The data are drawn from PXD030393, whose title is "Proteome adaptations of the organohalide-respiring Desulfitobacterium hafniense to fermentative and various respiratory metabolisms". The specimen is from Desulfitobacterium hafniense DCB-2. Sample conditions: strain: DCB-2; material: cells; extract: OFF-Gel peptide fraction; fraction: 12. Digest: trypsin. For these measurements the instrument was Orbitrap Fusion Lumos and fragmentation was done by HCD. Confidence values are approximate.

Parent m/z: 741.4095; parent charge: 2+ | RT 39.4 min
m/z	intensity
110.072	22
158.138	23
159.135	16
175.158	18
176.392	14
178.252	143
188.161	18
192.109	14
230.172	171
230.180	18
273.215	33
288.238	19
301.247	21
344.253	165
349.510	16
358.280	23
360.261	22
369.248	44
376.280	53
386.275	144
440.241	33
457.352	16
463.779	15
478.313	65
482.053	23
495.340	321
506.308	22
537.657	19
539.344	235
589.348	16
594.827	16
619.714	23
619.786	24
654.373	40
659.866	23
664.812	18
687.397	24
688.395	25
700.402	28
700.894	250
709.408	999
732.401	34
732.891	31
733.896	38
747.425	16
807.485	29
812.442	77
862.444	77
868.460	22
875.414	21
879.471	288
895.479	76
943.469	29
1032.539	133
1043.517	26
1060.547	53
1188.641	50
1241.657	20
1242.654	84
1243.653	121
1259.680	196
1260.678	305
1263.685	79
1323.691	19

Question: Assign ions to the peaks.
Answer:
376.28 y1
539.34 y2
654.37 y3
812.44 y5
386.28 b1
943.47 b6
895.48 y6-CH4SO
1032.54 y7-CH4SO
506.31 b2-NH3
879.47 b6-CH4SO
358.28 a1
495.34 a2
709.41 p-CH4SO 2+
732.40 p-H2O 2+
732.89 p-NH3 2+
110.07 imm. H
230.17 cleaved tag

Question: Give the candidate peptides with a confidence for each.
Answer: [+229.1629]-RHM[+15.9949]GTDYK[+229.1629] [high]

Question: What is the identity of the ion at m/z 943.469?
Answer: m/z: 943.469 | Ion: b6 | Description: the first 6 residues (RHMGTD), charge 1+

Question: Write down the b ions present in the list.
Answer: b1 and b6.

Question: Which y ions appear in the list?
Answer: y1, y2, y3 and y5.